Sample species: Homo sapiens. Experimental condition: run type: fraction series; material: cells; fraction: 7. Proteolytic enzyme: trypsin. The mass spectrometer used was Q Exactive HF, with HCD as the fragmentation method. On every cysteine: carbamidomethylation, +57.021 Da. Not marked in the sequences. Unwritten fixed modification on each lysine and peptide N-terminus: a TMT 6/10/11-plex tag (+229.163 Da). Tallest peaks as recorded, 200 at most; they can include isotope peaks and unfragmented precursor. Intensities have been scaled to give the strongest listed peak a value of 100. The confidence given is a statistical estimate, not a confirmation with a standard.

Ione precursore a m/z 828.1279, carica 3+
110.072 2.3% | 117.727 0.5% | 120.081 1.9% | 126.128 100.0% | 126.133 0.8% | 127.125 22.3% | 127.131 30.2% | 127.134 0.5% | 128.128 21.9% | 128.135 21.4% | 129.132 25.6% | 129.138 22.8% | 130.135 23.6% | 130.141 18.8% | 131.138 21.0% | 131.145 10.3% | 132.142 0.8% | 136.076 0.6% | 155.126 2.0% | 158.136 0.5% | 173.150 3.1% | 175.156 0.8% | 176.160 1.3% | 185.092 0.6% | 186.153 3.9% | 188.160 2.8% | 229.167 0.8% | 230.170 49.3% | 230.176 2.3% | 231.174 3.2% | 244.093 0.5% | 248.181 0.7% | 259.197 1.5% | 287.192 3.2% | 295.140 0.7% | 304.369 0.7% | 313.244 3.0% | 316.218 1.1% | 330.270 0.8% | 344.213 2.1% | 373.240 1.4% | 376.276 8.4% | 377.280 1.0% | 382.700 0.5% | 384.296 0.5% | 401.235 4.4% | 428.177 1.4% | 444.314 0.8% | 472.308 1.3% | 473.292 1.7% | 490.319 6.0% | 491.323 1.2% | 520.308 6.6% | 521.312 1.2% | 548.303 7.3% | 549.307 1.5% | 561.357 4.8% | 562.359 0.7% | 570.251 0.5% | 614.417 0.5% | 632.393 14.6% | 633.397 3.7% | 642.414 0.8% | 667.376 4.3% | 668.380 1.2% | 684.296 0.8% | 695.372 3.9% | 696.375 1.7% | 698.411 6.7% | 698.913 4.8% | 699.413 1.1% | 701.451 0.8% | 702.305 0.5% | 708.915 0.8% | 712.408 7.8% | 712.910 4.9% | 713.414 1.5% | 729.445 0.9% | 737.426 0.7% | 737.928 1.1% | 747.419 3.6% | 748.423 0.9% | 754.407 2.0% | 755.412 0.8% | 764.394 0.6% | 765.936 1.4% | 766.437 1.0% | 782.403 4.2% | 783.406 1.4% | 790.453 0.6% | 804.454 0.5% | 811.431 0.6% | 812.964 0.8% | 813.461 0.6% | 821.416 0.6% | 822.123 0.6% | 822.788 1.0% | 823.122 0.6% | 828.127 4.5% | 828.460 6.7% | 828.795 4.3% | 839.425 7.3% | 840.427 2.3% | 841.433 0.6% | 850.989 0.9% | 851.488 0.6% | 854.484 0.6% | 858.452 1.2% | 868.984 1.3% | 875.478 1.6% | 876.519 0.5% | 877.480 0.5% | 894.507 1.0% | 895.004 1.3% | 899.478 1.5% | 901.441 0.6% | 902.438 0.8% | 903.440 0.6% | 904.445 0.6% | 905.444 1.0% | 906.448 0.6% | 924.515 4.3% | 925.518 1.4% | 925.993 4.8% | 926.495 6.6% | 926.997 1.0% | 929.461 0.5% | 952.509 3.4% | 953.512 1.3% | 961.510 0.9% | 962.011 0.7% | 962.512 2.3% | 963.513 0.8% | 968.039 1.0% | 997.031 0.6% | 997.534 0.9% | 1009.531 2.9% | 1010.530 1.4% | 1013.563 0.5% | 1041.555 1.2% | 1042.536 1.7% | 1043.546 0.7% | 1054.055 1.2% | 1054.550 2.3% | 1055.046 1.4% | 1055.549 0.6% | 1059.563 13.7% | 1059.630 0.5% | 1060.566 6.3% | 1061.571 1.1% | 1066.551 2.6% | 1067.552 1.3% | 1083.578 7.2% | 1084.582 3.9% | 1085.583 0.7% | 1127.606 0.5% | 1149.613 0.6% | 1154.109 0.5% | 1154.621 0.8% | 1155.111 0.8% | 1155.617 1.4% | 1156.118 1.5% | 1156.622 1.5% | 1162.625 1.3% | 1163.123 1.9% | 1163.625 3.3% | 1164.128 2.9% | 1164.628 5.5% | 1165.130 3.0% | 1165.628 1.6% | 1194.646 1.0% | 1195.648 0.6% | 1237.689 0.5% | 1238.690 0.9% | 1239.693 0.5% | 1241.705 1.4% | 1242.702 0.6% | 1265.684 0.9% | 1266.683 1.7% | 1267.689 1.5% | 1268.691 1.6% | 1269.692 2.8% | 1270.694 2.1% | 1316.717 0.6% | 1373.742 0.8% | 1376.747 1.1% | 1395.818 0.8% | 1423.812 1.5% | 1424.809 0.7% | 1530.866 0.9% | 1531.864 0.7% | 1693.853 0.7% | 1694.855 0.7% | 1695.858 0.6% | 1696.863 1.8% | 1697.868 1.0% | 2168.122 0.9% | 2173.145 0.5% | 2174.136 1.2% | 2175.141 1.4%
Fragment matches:
y1 +K	376.276
y2 +N	490.319
y3 +A	561.357
y4 +A	632.393
y5 +D	747.419
y6 +Q	875.478
y7 +S	962.512
y8 +P	1059.563
y9++ +K	708.915
y10++ +G	737.426
y11 +G	1530.866
y11++	765.936
y13++ +GL	850.989
y14++ +S	894.507
y15++ +F	968.039
b1 +G	287.192
b2 +G	344.213
b3 +G	401.235
b4 +F	548.303
b5 +F	695.372
b6 +S	782.403
b7 +G	839.425
b8 +L	952.509
b9 +G	1009.531
b10 +G	1066.551
b11 +K	1423.812
b11++	712.408
b13++ +PS	804.454
b15++ +QD	925.993
b16++ +A	961.510
b17++ +A	997.031
b18++ +N	1054.055
y2-H2O	472.308
y2-NH3	473.292
y6-NH3	858.452
y8-NH3	1042.536
b6-H2O	764.394
b7-H2O	821.416
a1	259.197
a2	316.218
a3	373.240
a4	520.308
a5	667.376
a6	754.407
a7	811.431
a8	924.515
a11	1395.818
precursor-H2O+++	822.123
precursor+++	828.127
internal-PS	185.092
internal-QD	244.093
internal-PSQD	428.177
internal-PSQDAA	570.251
imm. F	120.081
whole tag	230.170
reporter	126.128
reporter	126.133
reporter	127.125
reporter	127.131
reporter	127.134
reporter	128.128
reporter	128.135
reporter	129.132
reporter	129.138
reporter	130.135
reporter	130.141
reporter	131.138
reporter	131.145
reporter 13C	132.142
whole tag 13C	231.174
y1 13C	377.280
y2 13C	491.323
a4 13C	521.312
b4 13C	549.307
y3 13C	562.359
y4 13C	633.397
a5 13C	668.380
b5 13C	696.375
b11++ 13C	712.910
b11++ 13C2	713.414
y10++ 13C	737.928
y5 13C	748.423
a6 13C	755.412
y11++ 13C	766.437
b6 13C	783.406
precursor+++ 13C	828.460
precursor+++ 13C2	828.795
b7 13C	840.427
b7 13C2	841.433
y13++ 13C	851.488
y14++ 13C	895.004
a8 13C	925.518
b15++ 13C	926.495
b15++ 13C2	926.997
b8 13C	953.512
b16++ 13C	962.011
y7 13C	963.513
b17++ 13C	997.534
b9 13C	1010.530
y8-NH3 13C	1043.546
b18++ 13C	1054.550
b18++ 13C2	1055.046
b18++ 13C3	1055.549
y8 13C	1060.566
y8 13C2	1061.571
b10 13C	1067.552
b11 13C	1424.809
y11 13C	1531.864
Assignment: GGGFFSGLGGKPSQDAANK
Confidence in the match: 0.99
Molecular formula: C102[13C]12H179N26[15N]3O32
Calculated mass: 2481.3585 Da
Precursor error: +1.4 ppm
Share of listed intensity explained: 83%
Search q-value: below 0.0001
From protein: Nuclear pore complex protein Nup214 (NUP214, P35658)
Residues: 1882-1900